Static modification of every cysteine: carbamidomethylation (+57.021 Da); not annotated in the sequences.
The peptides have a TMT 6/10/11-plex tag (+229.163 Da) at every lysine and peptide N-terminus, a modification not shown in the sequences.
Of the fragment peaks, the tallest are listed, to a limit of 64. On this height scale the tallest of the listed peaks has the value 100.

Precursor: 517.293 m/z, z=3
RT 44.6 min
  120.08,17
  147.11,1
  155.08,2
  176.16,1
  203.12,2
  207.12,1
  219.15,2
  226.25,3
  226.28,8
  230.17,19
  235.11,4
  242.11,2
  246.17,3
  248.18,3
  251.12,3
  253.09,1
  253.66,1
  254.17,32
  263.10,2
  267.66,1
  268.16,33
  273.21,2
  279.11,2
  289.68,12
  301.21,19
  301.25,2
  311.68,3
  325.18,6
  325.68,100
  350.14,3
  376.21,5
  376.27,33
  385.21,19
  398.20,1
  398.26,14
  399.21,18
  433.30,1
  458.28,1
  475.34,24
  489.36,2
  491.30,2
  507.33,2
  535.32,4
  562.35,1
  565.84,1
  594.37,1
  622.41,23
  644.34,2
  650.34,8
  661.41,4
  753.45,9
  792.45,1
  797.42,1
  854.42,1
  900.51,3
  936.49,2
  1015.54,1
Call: APHDFMFVK
How sure: firm
PTMs: only the fixed ones
Chemical formula: C68[13C]8H114N14[15N]2O16S
Cleavages seen: 8 of 8
Order taken from the database: none
Peak identities: 120.08 -> immonium F | 230.17 -> tag ion | 235.11 -> int. DF-CO | 251.12 -> int. FM-CO | 253.09 -> int. HD | 263.10 -> int. DF | 268.16 -> b3^2 | 273.21 -> a1 | 279.11 -> int. FM | 301.21 -> b1 | 325.68 -> b4^2 | 350.14 -> int. PHD | 376.27 -> y1 | 398.26 -> b2 | 399.21 -> b5^2 | 475.34 -> y2 | 507.33 -> a3 | 535.32 -> b3 | 622.41 -> y3 | 650.34 -> b4 | 753.45 -> y4 | 797.42 -> b5 | 1015.54 -> y6

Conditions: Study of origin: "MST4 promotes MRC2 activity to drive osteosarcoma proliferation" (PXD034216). Derived from Homo sapiens. The study examines how the kinase MST4 drives osteosarcoma cell proliferation. SaOS-2 osteosarcoma cells overexpressing MST4 were compared with empty-vector control cells (three dish replicates each) by TMT-labelled quantitative proteomics, with follow-up PRM validation and siRNA knockdown of candidate proteins. Enzyme: trypsin. The fragmentation method was HCD, and the measurements were made on Orbitrap Fusion.